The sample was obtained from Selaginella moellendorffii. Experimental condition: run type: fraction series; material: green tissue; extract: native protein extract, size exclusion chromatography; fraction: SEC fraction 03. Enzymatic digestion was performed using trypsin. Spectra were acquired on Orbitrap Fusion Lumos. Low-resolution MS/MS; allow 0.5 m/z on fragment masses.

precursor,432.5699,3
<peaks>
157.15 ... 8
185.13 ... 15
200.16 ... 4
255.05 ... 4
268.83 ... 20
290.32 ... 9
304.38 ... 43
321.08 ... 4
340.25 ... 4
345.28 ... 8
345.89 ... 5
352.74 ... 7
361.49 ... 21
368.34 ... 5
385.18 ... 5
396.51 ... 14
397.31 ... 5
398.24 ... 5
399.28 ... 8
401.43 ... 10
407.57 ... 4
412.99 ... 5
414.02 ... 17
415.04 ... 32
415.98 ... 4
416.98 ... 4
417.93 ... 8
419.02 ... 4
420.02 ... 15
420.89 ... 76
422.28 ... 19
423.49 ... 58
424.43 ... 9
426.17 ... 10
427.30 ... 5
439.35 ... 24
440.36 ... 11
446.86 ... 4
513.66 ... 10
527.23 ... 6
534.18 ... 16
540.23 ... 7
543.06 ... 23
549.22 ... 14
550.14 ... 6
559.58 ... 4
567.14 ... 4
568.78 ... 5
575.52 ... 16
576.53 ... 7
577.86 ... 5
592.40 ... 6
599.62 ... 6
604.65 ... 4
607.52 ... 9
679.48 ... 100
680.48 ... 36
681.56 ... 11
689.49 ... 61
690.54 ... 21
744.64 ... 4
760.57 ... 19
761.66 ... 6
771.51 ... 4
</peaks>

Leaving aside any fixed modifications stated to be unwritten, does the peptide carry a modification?
No.

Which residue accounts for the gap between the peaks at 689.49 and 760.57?
The residue matching the gap of 71.08 is alanine (A), residue mass 71.04.

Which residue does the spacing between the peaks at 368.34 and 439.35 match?
Difference 71.01, in line with alanine (A) (residue mass 71.04).

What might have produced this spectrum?
AKAPAPANDELAK - high, 99%

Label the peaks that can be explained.
268.83,b6^2
304.38,b7^2
345.28,y6^2
361.49,b8^2
368.34,b4
422.28,b5-17
439.35,b5
513.66,y10^2
549.22,y11^2
575.52,y5 or b12^2
607.52,b7
689.49,y6
690.54,y6 isotope
760.57,y7
761.66,y7 isotope

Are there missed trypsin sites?
The enzyme failed to cut after K2, giving a count of 1.

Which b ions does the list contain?
b4, b5, b6, b7 and b8.

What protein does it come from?
Chlorophyll a-b binding protein, chloroplastic (Lhcb5-1, D8S9D6), residues 45 to 57.